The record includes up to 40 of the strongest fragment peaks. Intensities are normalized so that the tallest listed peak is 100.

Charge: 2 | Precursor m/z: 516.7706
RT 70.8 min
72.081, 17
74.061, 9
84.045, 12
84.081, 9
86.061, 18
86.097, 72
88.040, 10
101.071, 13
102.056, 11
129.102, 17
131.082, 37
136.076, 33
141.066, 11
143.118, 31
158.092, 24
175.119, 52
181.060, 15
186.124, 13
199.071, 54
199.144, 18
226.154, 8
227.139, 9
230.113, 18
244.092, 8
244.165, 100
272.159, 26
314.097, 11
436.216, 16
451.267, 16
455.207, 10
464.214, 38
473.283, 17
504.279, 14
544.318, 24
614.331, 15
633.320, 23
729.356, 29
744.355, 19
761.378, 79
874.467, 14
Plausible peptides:
1. [Carbamidomethyl]-TLQETIDR | 80%
2. anything else | 20%
Neutral mass: 1031.527 Da
Peaks accounted for:
- 244.165: a2
- 761.378: y6
- 86.097: immonium L/I
- 175.119: y1
- 131.082: a1
- 272.159: b2
- 158.092: y1-17
- 633.320: y5
- 744.355: y6-17
- 874.467: y7
- 504.279: y4
- 101.071: immonium Q
- 84.045: immonium E-18
- 102.056: immonium E
- 88.040: immonium D
- 74.061: immonium T

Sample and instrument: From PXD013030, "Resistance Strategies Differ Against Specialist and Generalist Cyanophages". Recorded for this sample: organism: Synechococcus; treatment: cyanophage infection. Proteins were subjected to digestion with trypsin. Acquisition details: instrument Q Exactive, fragmentation HCD.